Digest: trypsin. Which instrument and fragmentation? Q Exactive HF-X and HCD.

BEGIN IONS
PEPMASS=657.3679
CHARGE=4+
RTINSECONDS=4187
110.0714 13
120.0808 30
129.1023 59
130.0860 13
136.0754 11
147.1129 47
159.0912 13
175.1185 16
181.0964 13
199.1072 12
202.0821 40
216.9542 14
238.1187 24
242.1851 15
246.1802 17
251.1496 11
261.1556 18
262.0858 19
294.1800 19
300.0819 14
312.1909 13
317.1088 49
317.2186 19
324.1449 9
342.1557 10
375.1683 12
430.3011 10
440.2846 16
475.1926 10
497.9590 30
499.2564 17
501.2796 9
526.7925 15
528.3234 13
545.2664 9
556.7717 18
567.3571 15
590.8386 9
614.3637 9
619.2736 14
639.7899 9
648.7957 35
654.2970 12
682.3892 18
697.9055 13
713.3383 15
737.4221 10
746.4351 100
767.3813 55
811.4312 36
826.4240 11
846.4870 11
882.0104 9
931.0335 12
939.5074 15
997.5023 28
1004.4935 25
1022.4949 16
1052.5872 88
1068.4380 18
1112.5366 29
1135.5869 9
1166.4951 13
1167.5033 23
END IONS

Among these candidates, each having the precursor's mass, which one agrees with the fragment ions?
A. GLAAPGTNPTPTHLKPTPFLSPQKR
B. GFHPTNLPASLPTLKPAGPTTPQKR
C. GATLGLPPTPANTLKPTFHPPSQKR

(B)
In terms of matched b and y ions, the counts are 2 for A, 15 for B and 1 for C.

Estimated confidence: firm
Interpreted peaks: 110.0714: Imm-H, 120.0808: Imm-F, 175.1185: y1, 294.1800: LPT-H2O internal, 312.1909: LPT internal, 324.1449: b3-H2O, 342.1557: b3, 440.2846: PTLK internal, 497.9590: y14^3, 526.7925: y10^2, 528.3234: y4, 590.8386: y11^2, 654.2970: b6, 697.9055: y13^2, 737.4221: y14-H2O^2, 746.4351: y14^2, 767.3813: b7, 846.4870: y16^2, 882.0104: y17^2, 1004.4935: b10-H2O, 1022.4949: b10, 1052.5872: y10, 1135.5869: b11